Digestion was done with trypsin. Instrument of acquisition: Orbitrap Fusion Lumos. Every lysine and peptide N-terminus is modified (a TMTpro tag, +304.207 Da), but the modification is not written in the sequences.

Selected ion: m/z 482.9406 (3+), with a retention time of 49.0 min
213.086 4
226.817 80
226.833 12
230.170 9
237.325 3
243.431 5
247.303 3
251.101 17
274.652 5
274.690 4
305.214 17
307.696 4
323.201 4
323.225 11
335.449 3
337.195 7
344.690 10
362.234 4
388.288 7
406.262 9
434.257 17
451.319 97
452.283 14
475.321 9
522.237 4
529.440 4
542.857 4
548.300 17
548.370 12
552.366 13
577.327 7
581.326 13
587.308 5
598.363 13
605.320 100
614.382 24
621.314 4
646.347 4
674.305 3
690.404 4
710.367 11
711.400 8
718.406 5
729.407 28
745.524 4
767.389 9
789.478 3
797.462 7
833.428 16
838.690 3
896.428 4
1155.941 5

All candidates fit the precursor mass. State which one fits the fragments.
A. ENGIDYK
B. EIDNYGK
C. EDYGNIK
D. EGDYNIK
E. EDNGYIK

Option A. How many b and y ions does each candidate match? 9 for A, 2 for B, 2 for C, 2 for D and 2 for E.

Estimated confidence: 99%
Assignments:
451.319	y1+
614.382	y2+
307.696	y2++
729.407	y3+
434.257	b1+
548.300	b2+
605.320	b3+
718.406	b4+
833.428	b5+
711.400	y3-H2O+
587.308	b3-H2O+
406.262	a1+
577.327	a3+
690.404	a4+
305.214	whole tag